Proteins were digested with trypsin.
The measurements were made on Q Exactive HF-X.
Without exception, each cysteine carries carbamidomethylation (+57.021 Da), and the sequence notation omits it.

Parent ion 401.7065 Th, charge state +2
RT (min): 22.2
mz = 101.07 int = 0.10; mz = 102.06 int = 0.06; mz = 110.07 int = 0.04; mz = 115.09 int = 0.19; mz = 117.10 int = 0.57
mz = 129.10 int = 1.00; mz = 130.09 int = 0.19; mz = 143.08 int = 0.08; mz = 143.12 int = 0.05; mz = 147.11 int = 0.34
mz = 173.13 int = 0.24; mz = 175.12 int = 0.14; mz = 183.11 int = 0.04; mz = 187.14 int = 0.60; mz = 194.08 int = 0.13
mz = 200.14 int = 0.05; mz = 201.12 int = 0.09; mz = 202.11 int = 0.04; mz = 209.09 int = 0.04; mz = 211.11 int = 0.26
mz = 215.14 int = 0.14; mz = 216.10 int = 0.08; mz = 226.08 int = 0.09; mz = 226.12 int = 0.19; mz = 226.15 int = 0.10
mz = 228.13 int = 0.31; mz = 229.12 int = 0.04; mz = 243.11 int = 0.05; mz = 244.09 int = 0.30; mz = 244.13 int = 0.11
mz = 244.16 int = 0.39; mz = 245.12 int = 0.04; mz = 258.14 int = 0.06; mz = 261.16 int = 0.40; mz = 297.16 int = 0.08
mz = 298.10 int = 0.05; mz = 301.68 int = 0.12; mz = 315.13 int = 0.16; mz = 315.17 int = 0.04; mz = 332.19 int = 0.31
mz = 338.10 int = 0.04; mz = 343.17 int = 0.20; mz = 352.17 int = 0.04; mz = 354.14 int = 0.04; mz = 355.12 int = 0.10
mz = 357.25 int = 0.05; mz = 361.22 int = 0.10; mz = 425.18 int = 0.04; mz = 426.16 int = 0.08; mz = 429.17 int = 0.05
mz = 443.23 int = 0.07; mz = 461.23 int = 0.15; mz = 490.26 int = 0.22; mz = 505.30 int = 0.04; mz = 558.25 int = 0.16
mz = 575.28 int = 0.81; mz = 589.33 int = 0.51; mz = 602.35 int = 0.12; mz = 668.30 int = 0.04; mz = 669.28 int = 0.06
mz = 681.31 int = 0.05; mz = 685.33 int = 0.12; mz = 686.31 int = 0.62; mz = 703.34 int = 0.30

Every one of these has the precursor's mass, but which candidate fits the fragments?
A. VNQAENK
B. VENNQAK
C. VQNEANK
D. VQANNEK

C - VQNEANK.

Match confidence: 0.99
Matched peaks:
m/z 147.11: y1
m/z 261.16: y2
m/z 332.19: y3
m/z 461.23: y4
m/z 575.28: y5
m/z 703.34: y6
m/z 352.17: y6 2+
m/z 228.13: b2
m/z 129.10: y1-H2O
m/z 130.09: y1-NH3
m/z 244.13: y2-NH3
m/z 315.17: y3-NH3
m/z 443.23: y4-H2O
m/z 558.25: y5-NH3
m/z 685.33: y6-H2O
m/z 686.31: y6-NH3
m/z 343.17: y6-H2O 2+
m/z 211.11: b2-NH3
m/z 200.14: a2
m/z 315.13: int(NEA)
m/z 429.17: int(NEAN)
m/z 101.07: imm. Q
m/z 102.06: imm. E